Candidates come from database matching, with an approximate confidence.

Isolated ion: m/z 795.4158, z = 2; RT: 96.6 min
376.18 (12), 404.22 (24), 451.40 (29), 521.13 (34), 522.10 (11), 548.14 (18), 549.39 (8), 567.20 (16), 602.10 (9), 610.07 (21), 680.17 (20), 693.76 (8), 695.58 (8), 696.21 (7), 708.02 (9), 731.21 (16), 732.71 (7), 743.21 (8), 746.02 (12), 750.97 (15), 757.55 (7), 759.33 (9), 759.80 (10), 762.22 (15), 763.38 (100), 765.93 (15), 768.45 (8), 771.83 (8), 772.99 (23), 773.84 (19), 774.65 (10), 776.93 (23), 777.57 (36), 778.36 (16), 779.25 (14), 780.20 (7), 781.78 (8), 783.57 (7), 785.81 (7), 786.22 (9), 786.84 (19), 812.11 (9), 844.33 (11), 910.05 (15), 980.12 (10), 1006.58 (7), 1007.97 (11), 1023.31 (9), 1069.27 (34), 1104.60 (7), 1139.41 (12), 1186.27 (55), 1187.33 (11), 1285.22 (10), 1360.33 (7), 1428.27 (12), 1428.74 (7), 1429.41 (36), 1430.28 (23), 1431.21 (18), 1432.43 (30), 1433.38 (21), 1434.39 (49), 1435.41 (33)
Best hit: [+304.2071]-VYLNGESFGSGR
Estimated probability: 50%
Alternative assignments: another sequence or form (50%)
Neutral mass: 1588.817 Da
Interpreted peaks: 376.18 a1 or y4 | 404.22 b1 | 567.20 b2 | 610.07 y6 | 680.17 b3 | 786.22 p-18(2+) | 910.05 y9 | 1023.31 y10 | 1186.27 y11 | 1187.33 y11+i

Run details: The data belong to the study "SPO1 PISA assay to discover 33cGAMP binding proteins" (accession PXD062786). Origin (species): Bacillus phage SPO1. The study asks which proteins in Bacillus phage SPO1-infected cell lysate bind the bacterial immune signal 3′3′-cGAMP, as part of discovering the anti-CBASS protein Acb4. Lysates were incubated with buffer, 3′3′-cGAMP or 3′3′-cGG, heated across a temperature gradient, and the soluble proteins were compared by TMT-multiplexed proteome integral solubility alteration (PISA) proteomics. Conditions of this sample: material: phage-infected cell lysate; extract: soluble protein after heat treatment (PISA); multiplexed conditions: buffer control, 3′3′-cGAMP 200 µM, 3′3′-cGG 200 µM; heat gradient 48–58 °C. Proteolysis was carried out with trypsin. Mass spectrometer: Orbitrap Eclipse. Fragmentation method: CID. The fragment scans are low resolution (about ±0.5 m/z).